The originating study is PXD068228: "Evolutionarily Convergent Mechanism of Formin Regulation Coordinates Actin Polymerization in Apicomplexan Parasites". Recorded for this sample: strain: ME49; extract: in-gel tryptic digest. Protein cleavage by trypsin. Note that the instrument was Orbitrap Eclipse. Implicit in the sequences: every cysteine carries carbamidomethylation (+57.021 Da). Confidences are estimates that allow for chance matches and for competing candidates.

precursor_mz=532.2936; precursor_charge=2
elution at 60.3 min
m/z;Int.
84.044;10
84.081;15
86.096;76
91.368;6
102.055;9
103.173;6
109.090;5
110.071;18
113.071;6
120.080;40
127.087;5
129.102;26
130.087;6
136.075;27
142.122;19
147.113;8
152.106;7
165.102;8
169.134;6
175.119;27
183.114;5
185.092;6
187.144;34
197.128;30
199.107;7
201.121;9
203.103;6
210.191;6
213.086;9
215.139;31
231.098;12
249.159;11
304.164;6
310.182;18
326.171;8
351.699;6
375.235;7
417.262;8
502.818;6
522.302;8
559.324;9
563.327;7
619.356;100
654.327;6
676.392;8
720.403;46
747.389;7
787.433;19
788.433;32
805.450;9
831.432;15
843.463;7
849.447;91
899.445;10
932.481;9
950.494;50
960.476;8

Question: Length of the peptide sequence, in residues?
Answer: Peptide length = 9 residues.

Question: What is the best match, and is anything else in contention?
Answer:
- LTETPFSLR	0.99

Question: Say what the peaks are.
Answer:
| m/z | ion |
|---|---|
| 84.04 | immonium E-H2O |
| 86.10 | immonium L/I |
| 102.06 | immonium E |
| 120.08 | immonium F |
| 175.12 | y1 |
| 183.11 | int(SL-H2O) |
| 187.14 | a2 |
| 197.13 | b2-H2O |
| 199.11 | int(TP) |
| 201.12 | int(SL) |
| 203.10 | int(TE-CO) |
| 213.09 | int(TE-H2O) |
| 215.14 | b2 |
| 231.10 | int(TE) |
| 310.18 | y5²⁺ |
| 326.17 | b3-H2O |
| 351.70 | y6-H2O²⁺ |
| 375.24 | y3 |
| 522.30 | y4 |
| 619.36 | y5 |
| 720.40 | y6 |
| 831.43 | y7-H2O |
| 849.45 | y7 |
| 932.48 | y8-H2O |
| 950.49 | y8 |

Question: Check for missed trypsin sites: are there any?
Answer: No.

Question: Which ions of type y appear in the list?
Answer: y1, y3, y4, y5, y6, y7 and y8.